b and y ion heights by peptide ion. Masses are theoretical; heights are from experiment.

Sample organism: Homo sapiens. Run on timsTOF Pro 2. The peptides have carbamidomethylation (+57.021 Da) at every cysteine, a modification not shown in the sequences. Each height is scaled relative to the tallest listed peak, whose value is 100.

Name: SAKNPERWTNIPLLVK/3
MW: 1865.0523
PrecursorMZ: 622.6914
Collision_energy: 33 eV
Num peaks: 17
359.265 50 y3
401.214 51 b4
485.249 36 b8++
569.402 29 y5
592.794 48 b10++
627.310 23 b6
649.336 72 b11++
682.486 34 y6
697.862 41 b12++
733.430 100 y12++
754.404 50 b13++
790.451 88 y13++
810.946 38 b14++
854.499 48 y14++
860.481 36 b15++
1184.581 32 b10
1297.665 25 b11

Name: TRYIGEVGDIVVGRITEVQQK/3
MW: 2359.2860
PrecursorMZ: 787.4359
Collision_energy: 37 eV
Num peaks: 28
258.156 87 b2
275.171 48 y2
496.246 76 b9++
502.298 80 y4
602.322 38 b11++
628.870 100 y11++
631.341 53 y5
685.412 77 y12++
720.367 41 b6
758.418 77 b14++
820.970 48 y15++
845.473 80 y7
865.483 81 b16++
885.491 46 y16++
914.002 53 y17++
930.005 64 b17++
970.544 26 y18++
979.539 88 b18++
991.484 37 b9
1001.574 30 y8
1043.568 92 b19++
1052.076 66 y19++
1058.595 41 y9
1104.568 31 b10
1107.598 64 b20++
1157.664 52 y10
1203.637 45 b11
1256.732 60 y11

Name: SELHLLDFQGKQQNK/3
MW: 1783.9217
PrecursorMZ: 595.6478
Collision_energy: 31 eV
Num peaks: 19
261.156 43 y2
330.166 49 b3
467.225 44 b4
478.248 53 b8++
517.273 25 y4
603.317 94 y10++
634.835 28 b11++
659.859 42 y11++
693.393 42 b6
702.389 17 y6
728.389 49 y12++
762.894 32 b13++
784.931 35 y13++
808.420 15 b7
819.915 100 b14++
830.448 33 y7
955.488 28 b8
1083.547 35 b9
1092.543 28 y9

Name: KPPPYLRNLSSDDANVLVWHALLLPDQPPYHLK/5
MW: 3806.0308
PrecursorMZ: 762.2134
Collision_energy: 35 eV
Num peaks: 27
226.155 41 b2
260.197 19 y2
377.716 28 y6++
397.256 25 y3
441.745 32 y7++
547.785 28 y9++
560.319 29 y4
583.838 20 b10++
604.327 23 y10++
657.372 100 y5
742.381 43 b13++
754.425 59 y6
777.899 35 b14++
821.459 24 y14++
834.921 22 b15++
882.483 41 y7
884.455 37 b16++
940.997 35 b17++
964.033 25 y16++
990.531 16 b18++
997.510 36 y8
1020.575 33 y17++
1094.563 3 y9
1207.647 24 y10
1320.731 18 y11
1357.245 36 b24++
1483.754 12 b13

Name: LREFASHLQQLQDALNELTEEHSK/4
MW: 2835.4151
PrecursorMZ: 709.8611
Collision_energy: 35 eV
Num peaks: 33
371.204 4 y3
421.219 61 b7++
422.214 19 y7++
477.761 19 b8++
500.246 33 y4
541.791 21 b9++
543.757 35 y9++
600.299 26 y10++
605.820 72 b10++
617.341 24 b5
629.289 19 y5
662.362 17 b11++
704.373 53 b6
726.391 54 b12++
730.337 100 y6
757.360 16 y13++
783.905 51 b13++
819.423 31 b14++
841.432 22 b7
843.421 47 y7
875.965 25 b15++
932.987 60 b16++
941.961 20 y16++
954.516 5 b8
972.463 31 y8
997.508 9 b17++
998.503 25 y17++
1082.574 16 b9
1086.506 18 y9
1169.095 34 b20++
1199.590 7 y10
1210.633 27 b10
1270.627 19 y11

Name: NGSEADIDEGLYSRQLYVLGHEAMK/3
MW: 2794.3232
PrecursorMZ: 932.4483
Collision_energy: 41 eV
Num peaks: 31
278.153 59 y2
388.146 71 b4
459.183 50 b5
574.210 67 b6
580.810 69 y10++
672.313 24 y6
687.294 66 b7
722.890 100 y12++
766.406 81 y13++
785.397 53 y7
818.366 69 b15++
847.938 71 y14++
874.908 58 b16++
884.466 56 y8
931.364 20 b9
932.991 95 y16++
956.440 65 b17++
988.385 55 b10
997.512 61 y17++
1005.974 64 b18++
1047.529 34 y9
1055.025 63 y18++
1062.516 45 b19++
1101.469 39 b11
1160.613 60 y10
1169.081 86 y20++
1204.599 57 y21++
1264.533 19 b12
1269.121 33 y22++
1312.637 43 y23++
1341.147 52 y24++